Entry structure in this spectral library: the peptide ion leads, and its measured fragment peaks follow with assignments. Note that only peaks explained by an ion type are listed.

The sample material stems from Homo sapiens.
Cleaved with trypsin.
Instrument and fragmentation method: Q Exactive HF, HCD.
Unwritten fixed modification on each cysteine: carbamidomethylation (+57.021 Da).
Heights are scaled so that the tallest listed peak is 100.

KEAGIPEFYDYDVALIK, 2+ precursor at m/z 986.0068
120.081	7	immonium F
129.102	39	y1-H2O
130.086	8	y1-NH3
136.076	17	immonium Y
147.113	24	y1
227.103	17	int. PE
240.134	20	b2-H2O
258.108	12	int. EAG
258.145	33	b2
260.197	21	y2
311.172	11	b3-H2O
329.181	14	b3
373.280	12	y3
374.171	17	int. PEF
386.203	14	b4
444.319	20	y4
471.293	78	a5
481.277	15	b5-H2O
499.288	100	b5
543.386	21	y5
652.261	19	int. PEFYD
815.320	9	int. PEFYDY
821.473	11	y7
1099.568	8	y9
1246.635	10	y10
1428.637	12	b12
1472.733	91	y12
ID confidence: almost certain

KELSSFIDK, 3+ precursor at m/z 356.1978
120.081	100	immonium F
129.103	31	y1-H2O
130.087	24	y1-NH3
147.113	43	y1
201.124	6	int. LS
207.113	12	int. SF-CO
229.119	4	int. ID
235.109	4	int. SF
240.135	14	b2-H2O
241.118	9	b2-NH3
244.129	9	y2-H2O
245.114	7	y2-NH3
258.146	10	b2
262.140	74	y2
353.219	8	b3-H2O
354.202	4	b3-NH3
371.230	14	b3
375.224	41	y3
440.251	15	b4-H2O
458.263	5	b4
522.293	10	y4
527.284	7	b5-H2O
545.294	9	b5
ID confidence: almost certain